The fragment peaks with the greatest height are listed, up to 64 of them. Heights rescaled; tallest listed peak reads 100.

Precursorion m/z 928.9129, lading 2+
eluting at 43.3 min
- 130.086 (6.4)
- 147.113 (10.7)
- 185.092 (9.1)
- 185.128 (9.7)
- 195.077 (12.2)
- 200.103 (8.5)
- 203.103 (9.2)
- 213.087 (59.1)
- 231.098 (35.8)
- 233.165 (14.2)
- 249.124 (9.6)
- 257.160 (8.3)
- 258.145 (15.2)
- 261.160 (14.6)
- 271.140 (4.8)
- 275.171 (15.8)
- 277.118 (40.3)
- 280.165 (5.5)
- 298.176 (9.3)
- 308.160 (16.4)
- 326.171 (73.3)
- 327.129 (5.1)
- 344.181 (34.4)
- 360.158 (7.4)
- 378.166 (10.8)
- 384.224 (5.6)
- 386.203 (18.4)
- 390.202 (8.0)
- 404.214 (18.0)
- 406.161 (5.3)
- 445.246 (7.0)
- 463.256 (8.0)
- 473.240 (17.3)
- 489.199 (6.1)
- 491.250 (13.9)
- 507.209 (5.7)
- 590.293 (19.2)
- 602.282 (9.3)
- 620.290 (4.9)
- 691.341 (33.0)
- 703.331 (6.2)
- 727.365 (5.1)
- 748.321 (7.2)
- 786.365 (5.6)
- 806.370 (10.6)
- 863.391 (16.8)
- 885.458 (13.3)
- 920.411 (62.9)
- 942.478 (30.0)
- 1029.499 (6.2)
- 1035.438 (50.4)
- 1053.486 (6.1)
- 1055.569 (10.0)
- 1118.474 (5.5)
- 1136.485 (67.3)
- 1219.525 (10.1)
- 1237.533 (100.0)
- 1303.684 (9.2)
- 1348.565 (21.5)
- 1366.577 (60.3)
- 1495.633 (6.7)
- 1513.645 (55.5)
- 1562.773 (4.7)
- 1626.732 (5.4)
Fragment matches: [(130.086, "y1-NH3"), (147.113, "y1"), (203.103, "a2"), (213.087, "b2-H2O"), (231.098, "b2"), (233.165, "int(IF-CO)"), (249.124, "int(FE-CO)"), (257.160, "y2-H2O"), (258.145, "y2-NH3"), (261.160, "int(IF)"), (275.171, "y2"), (277.118, "int(FE)"), (326.171, "b3-H2O"), (344.181, "b3"), (360.158, "int(FET-H2O)"), (378.166, "int(FET)"), (386.203, "y3-H2O"), (390.202, "int(IFE)"), (404.214, "y3"), (463.256, "a4"), (473.240, "b4-H2O"), (491.250, "b4"), (590.293, "y4"), (602.282, "b5-H2O"), (620.290, "b5"), (691.341, "y5"), (703.331, "b6-H2O"), (748.321, "y13-H2O^2"), (806.370, "y6"), (863.391, "y7"), (920.411, "y8"), (1035.438, "y9"), (1118.474, "y10-H2O"), (1136.485, "y10"), (1219.525, "y11-H2O"), (1237.533, "y11"), (1348.565, "y12-H2O"), (1366.577, "y12"), (1495.633, "y13-H2O"), (1513.645, "y13"), (1626.732, "y14")]
Interpretation: ETIFETTDGGDTWEQK
Match confidence: confident, 99%
Modified residues: none
Theoretical neutral mass: 1855.8112 Da
Precursor mass error: +0.0 ppm
Share of listed intensity explained: 83%
Cleavages seen: 14 of 15
Precursor neutral mass: 1855.811 Da
Order taken from the database: E1-T2
Probably mixed in: IAAQVEDPDNPAC(+57.02)VTFIGPGGAGHYVK, charge 3, m/z 928.45; its peaks: b2 185.128, b4 384.224, b7 727.365, y9 885.458, y10 942.478, b10 1053.486, y11 1055.569, y13 1303.684, y15 1562.773

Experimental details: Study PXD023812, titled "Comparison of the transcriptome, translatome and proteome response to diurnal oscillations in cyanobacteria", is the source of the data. The origin of the sample is Synechocystis sp. PCC 6803 substr. GT-I. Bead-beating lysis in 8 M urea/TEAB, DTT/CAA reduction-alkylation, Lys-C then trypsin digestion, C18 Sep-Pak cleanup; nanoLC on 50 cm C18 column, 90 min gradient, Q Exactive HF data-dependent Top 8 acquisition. Sample conditions: strain: PCC 6803 substrain GT-I; material: cells; medium: BG-11; setting: turbidostat photobioreactor, artificial day-night light regime, 7% CO2. Enzyme: trypsin. Acquisition: HCD on Q Exactive HF.